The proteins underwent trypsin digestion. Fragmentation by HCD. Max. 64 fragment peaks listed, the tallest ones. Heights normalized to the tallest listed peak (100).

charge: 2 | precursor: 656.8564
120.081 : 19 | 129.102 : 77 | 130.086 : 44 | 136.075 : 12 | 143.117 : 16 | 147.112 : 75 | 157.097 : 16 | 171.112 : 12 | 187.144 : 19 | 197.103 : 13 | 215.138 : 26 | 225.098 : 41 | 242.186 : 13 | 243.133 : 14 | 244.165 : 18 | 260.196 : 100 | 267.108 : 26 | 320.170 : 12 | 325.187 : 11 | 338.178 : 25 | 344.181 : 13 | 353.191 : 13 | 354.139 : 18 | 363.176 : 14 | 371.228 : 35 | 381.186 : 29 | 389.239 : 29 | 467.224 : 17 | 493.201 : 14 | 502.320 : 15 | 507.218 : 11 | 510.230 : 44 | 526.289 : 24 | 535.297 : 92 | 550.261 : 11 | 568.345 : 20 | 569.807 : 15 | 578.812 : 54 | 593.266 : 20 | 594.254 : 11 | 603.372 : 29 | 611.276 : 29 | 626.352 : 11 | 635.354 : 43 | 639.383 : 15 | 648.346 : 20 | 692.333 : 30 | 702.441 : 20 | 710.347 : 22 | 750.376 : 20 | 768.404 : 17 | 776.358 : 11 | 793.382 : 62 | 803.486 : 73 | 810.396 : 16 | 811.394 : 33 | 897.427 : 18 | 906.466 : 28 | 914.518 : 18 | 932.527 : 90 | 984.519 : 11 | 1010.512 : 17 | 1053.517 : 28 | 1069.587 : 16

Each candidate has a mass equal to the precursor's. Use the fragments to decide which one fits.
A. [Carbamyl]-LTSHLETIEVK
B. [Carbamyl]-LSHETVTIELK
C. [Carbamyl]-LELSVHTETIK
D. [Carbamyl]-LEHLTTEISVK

Best fit: B

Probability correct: 0.99
Assignments: 147.112 y_1; 260.196 y_2; 389.239 y_3; 502.320 y_4; 603.372 y_5; 702.441 y_6; 803.486 y_7; 932.527 y_8; 1069.587 y_9; 535.297 y_9(2+); 578.812 y_10(2+); 157.097 b_1; 381.186 b_3; 510.230 b_4; 611.276 b_5; 710.347 b_6; 811.394 b_7; 1053.517 b_9; 130.086 y_1-NH3; 242.186 y_2-H2O; 371.228 y_3-H2O; 914.518 y_8-H2O; 526.289 y_9-H2O(2+); 569.807 y_10-H2O(2+); 363.176 b_3-H2O; 593.266 b_5-H2O; 692.333 b_6-H2O; 793.382 b_7-H2O; 906.466 b_8-H2O; 129.102 a_1; 353.191 a_3; 648.346 parent-NH3(2+); 187.144 internal TI-CO; 197.103 internal SH-CO; 215.138 internal TI; 225.098 internal SH; 243.133 internal IE; 267.108 internal HE; 344.181 internal TIE; 354.139 internal SHE; 467.224 internal HETV